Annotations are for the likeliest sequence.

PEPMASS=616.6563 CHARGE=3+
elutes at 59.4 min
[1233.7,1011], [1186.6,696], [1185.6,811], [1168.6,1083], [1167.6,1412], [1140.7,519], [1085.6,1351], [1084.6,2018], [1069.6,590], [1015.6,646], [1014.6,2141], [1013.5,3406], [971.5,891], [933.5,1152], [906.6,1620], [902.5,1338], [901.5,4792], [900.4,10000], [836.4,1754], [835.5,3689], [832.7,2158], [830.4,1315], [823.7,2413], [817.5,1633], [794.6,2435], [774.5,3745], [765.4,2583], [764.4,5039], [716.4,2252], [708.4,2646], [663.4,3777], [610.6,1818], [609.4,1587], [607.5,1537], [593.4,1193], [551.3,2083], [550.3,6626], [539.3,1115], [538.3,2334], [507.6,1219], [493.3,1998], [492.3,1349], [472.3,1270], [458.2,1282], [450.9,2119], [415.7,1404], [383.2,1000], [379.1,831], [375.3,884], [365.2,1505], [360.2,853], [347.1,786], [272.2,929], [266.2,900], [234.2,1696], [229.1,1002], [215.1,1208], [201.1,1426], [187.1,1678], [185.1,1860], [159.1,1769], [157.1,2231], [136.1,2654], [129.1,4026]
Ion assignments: y2 +SK (234.2); y3 +M (365.2); y4 +Q (493.3); y5 +G (550.3); y6 +L (663.4); y7 +T (764.4); y8 +A (835.5); y15 2+ (832.7); b2 +AI (185.1); b3 +S (272.2); b8 (900.4); b8 2+ (450.9); b9 +L (1013.5); b9 2+ (507.6); b10 +A (1084.6); b11 +T (1185.6); b11 2+ (593.4); y1-H2O (129.1); y3-H2O (347.1); b11-H2O (1167.6); a2 (157.1); prec-H2O 3+ (610.6); y5 M+1 (551.3); y7 M+1 (765.4); y8 M+1 (836.4); b8 M+1 (901.5); b9 M+1 (1014.6); b10 M+1 (1085.6); b11-H2O M+1 (1168.6); b11 M+1 (1186.6)
Interpretation: AISRLDEDLATLGQMSK (0.99)
Modifications: none
Molecular formula: C77H134N22O28S
Matched intensity: 60%
Bonds covered: 10 of 16
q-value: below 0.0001
Protein match: Rho guanine nucleotide exchange factor 17 (Arhgef17, Q80U35)
Protein positions: 1369-1385
Neutral mass: 1846.947 Da
Stretches of unproven order: A1-I2, R4-D8, S16-K17

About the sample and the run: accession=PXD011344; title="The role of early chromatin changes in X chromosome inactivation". Sample: Mus musculus. Digestion was done with trypsin. Note that the data were acquired on Orbitrap Fusion with HCD fragmentation. Fragment tolerance: 0.5 m/z.